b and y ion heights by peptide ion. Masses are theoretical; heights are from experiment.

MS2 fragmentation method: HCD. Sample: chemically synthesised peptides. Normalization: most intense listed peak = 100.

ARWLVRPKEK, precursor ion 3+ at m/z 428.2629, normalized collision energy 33
147.113	28	y1
228.146	16	b2
251.155	1	y4(2+)
276.155	6	y2
391.743	30	b6(2+)
404.250	2	y3
414.225	11	b3
435.282	2	y7(2+)
440.269	4	b7(2+)
501.303	10	y4
504.317	100	b8(2+)
527.309	23	b4
528.322	15	y8(2+)
568.838	78	b9(2+)
626.377	12	b5
657.404	4	y5
756.473	5	y6
782.478	2	b6
869.557	2	y7
879.531	4	b7

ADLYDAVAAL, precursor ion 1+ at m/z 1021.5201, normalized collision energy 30
187.071	18	b2
203.139	11	y2
274.176	6	y3
300.155	67	b3
463.219	50	b4
578.246	74	b5
649.283	100	b6
748.351	46	b7
819.388	25	b8

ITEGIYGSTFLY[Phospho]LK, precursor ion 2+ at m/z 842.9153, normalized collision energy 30
147.113	3	y1
215.139	18	b2
260.197	10	y2
401.203	32	b4
503.227	26	y3
514.287	3	b5
616.311	13	y4
763.379	11	y5
864.427	15	y6
951.459	15	y7
1008.480	59	y8
1171.543	100	y9
1284.628	10	y10
1341.649	22	y11

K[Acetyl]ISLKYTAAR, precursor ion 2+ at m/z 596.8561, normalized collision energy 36
175.119	12	y1
246.156	2	y2
284.197	15	b2
317.193	4	y3
355.203	6	y6(2+)
371.229	18	b3
411.745	1	y7(2+)
418.241	12	y4
455.261	10	y8(2+)
474.282	2	b8(2+)
511.803	5	y9(2+)
581.304	38	y5
709.399	33	y6
775.471	1	b6
822.483	17	y7
909.515	100	y8
1022.599	13	y9

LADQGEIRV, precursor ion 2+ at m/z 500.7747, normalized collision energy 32
118.086	2	y1
185.128	35	b2
274.187	12	y2
300.155	13	b3
351.201	2	y6(2+)
387.271	24	y3
408.714	1	y7(2+)
428.214	2	b4
442.235	1	b8(2+)
444.233	1	y8(2+)
516.314	7	y4
573.336	70	y5
701.394	47	y6
816.421	100	y7
887.458	59	y8

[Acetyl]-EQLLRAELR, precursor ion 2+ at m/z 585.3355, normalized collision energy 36
175.119	100	y1
288.203	94	y2
300.119	91	b2
322.696	4	y5(2+)
341.698	2	b5(2+)
379.238	5	y6(2+)
413.203	36	b3
417.246	9	y3
435.780	10	y7(2+)
488.283	43	y4
499.809	96	y8(2+)
526.287	5	b4
644.384	6	y5
682.388	13	b5
753.425	8	b6
757.468	3	y6
870.552	3	y7
882.468	84	b7
995.552	29	b8

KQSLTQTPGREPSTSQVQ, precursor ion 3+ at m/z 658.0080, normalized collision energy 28
147.076	42	y1
246.145	10	y2
394.219	10	b7(2+)
457.277	2	b4
549.307	3	b10(2+)
613.828	3	b11(2+)
643.820	9	y12(2+)
686.383	6	b6
705.870	7	b13(2+)
756.394	17	b14(2+)
787.431	9	b7
799.910	18	b15(2+)
858.432	5	y16(2+)
863.940	100	b16(2+)
913.474	48	b17(2+)

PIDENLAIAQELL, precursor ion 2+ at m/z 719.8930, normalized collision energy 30
132.102	14	y1
211.144	17	b2
245.186	30	y2
326.171	19	b3
374.229	10	y3
455.214	17	b4
569.257	22	b5
573.324	7	y5
682.341	41	b6
753.378	100	b7
866.462	68	b8
937.499	26	b9
1065.557	16	b10
1194.600	32	b11

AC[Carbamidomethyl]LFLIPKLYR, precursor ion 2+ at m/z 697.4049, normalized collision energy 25
175.119	4	y1
232.075	38	b2
338.182	3	y2
345.159	36	b3
451.266	2	y3
451.795	2	y7(2+)
492.228	20	b4
525.329	14	y8(2+)
579.361	2	y4
581.871	25	y9(2+)
605.312	28	b5
661.886	11	y10(2+)
676.414	100	y5
718.396	16	b6
789.498	36	y6
902.582	32	y7
1049.651	28	y8
1162.735	15	y9
1219.691	1	b10

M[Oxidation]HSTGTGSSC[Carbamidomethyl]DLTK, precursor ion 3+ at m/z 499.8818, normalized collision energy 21
147.113	18	y1
248.160	18	y2
285.102	10	b2
316.129	24	b6(2+)
318.655	10	y5(2+)
344.640	20	b7(2+)
361.245	8	y3
362.171	53	y6(2+)
372.134	4	b3
388.156	22	b8(2+)
405.687	43	y7(2+)
431.672	4	b9(2+)
434.197	33	y8(2+)
476.271	20	y4
484.721	12	y9(2+)
530.203	27	b5
569.200	12	b11(2+)
625.742	4	b12(2+)
631.250	39	b6
636.302	67	y5
676.266	8	b13(2+)
688.272	41	b7
723.334	100	y6
775.304	12	b8
810.366	35	y7
867.388	35	y8

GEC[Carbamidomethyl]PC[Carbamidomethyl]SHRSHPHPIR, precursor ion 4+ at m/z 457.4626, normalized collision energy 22
187.071	14	b2
193.132	2	y3(2+)
310.187	12	y5(2+)
347.102	9	b3
385.256	7	y3
461.899	2	y11(3+)
481.532	2	b12(3+)
494.249	93	y12(3+)
547.593	100	y13(3+)
604.738	6	b10(2+)
612.329	1	y10(2+)
619.367	1	y5
692.344	2	y11(2+)
721.794	2	b12(2+)